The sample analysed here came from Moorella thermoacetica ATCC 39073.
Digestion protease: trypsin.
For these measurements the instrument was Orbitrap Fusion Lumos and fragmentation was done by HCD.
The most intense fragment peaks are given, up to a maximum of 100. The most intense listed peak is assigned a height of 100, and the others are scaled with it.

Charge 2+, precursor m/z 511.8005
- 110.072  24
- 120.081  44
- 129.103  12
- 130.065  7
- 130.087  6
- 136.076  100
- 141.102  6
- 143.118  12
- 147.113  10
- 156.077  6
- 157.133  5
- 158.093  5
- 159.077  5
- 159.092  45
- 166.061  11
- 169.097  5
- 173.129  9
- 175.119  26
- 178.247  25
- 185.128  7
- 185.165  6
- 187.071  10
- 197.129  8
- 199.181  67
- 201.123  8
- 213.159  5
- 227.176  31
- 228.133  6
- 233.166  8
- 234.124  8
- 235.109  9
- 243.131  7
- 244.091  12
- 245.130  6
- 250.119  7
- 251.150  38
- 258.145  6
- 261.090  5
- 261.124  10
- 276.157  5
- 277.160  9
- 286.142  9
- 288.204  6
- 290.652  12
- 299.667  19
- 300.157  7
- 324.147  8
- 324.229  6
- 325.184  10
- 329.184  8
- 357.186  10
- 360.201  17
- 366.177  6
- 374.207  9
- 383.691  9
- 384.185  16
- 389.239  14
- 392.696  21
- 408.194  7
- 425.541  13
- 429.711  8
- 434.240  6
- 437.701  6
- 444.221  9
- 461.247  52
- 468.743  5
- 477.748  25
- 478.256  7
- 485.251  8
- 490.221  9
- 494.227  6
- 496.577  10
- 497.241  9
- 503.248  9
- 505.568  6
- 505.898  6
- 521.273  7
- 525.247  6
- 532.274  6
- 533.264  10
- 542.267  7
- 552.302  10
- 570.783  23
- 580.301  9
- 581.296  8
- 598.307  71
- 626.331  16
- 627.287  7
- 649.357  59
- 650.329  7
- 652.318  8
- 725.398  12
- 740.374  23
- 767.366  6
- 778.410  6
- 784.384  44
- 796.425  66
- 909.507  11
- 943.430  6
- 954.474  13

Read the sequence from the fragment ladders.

The 2+ precursor ion, m/z 511.8005, has neutral mass 1021.586 Da.

Series: y; read from: C-terminus; start: water plus a proton (19.018):
y1 147.113: +128.095 = K
y2 276.157: +129.044 = E
y3 389.239: +113.082 = L/I
y4 552.302: +163.063 = Y
y5 649.357: +97.055 = P
y6 796.425: +147.068 = F
y7 909.507: +113.082 = L/I
The last y ion falls 113.09 short of MH+, which corresponds to L/I

So the match is LLFPYLEK, and its mass works out to 1021.585 Da. The masses do not tell L from I, so that choice is not read from the ladders.

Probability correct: 99%
Peak annotations:
- immonium Y, 136.076
- a2+, 199.181
- y6+, 796.425
- y5+, 649.357
- immonium F, 120.081
- b2+, 227.176
- y3+, 389.239
- y1-H2O+, 129.103
- y7+, 909.507
- y4+, 552.302
- y1+, 147.113
- y5++, 325.184
- int PYL, 374.207
- int PYLE, 503.248
- int LFPY, 521.273
- int FPY, 408.194
- y6-H2O+, 778.410
- y2-H2O+, 258.145
- y1-NH3+, 130.087
- y2+, 276.157